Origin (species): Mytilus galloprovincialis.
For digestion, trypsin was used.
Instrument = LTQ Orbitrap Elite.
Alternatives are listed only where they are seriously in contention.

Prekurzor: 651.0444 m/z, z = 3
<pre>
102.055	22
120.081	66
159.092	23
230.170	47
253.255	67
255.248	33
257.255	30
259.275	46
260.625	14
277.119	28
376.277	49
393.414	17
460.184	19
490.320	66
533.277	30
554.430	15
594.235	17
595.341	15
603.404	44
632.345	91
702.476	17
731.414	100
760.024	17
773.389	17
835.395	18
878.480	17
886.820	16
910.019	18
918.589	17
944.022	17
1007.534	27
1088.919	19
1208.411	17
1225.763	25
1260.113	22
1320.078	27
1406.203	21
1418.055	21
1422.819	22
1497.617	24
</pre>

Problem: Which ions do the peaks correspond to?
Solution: 376.277 -> y1 +K(+229.16), 490.320 -> y2 +N, 603.404 -> y3 +I, 702.476 -> y4 +V, 533.277 -> b3 +(+229.16)-DST, 632.345 -> b4 +V, 731.414 -> b5 +V, 878.480 -> b6 +F, 1007.534 -> b7 +E, 277.119 -> int. FE, 102.055 -> imm E, 120.081 -> imm F, 230.170 -> whole tag

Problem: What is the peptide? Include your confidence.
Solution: (+229.16)-DSTVVFEELVINK(+229.16)
Match probability: 0.99

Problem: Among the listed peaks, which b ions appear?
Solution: b3, b4, b5, b6 and b7.

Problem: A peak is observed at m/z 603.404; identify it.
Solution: m/z 603.404 is y3: the last 3 residues (INK), charge 1+.

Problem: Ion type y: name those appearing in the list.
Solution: y1, y2, y3 and y4.